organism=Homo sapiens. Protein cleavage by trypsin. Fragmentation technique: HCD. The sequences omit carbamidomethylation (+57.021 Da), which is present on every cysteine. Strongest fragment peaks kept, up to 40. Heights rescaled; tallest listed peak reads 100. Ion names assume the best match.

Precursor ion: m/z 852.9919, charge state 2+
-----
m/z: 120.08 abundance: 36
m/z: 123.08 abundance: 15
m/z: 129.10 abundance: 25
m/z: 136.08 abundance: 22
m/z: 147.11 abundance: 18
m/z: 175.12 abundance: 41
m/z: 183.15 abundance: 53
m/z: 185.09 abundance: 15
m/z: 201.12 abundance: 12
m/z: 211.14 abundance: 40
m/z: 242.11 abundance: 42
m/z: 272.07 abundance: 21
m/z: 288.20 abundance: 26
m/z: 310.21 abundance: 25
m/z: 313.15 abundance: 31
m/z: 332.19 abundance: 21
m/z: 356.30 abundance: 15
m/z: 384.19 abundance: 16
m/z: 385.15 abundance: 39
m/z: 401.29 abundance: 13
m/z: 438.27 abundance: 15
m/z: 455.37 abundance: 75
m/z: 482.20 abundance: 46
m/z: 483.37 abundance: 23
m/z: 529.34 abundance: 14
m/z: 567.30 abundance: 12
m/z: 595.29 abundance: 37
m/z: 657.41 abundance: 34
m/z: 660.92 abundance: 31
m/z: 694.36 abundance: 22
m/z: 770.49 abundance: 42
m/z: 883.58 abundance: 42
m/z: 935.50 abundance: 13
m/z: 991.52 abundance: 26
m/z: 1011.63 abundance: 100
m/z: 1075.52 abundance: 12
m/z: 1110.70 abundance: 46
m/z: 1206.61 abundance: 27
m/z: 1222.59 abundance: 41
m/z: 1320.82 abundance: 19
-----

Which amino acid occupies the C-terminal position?
R (arginine).

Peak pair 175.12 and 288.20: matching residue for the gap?
Difference 113.08, in line with leucine or isoleucine (L/I) (residue mass 113.08).

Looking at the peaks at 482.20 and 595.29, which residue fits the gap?
Gap: 113.09 | Match: leucine or isoleucine (L/I) | Residue mass: 113.08

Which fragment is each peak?
1011.63 y8+, 183.15 LP-CO internal, 1110.70 y9+, 482.20 b4+, 883.58 y7+, 770.49 y6+, 175.12 y1+, 211.14 LP internal, 385.15 b3+, 595.29 b5+, 657.41 y5+, 660.92 y11++, 288.20 y2+, 310.21 PLV internal, 694.36 b6+, 272.07 b2+, 438.27 PLVQ internal, 529.34 y4+, 935.50 b8+, 401.29 y3+, 567.30 a5+

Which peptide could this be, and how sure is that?
(-17.03)-QCLPLVQLIQQLLR
How sure: 90%

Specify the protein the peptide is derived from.
E3 ubiquitin-protein ligase HERC2 (HERC2, O95714), residues 1004 to 1017.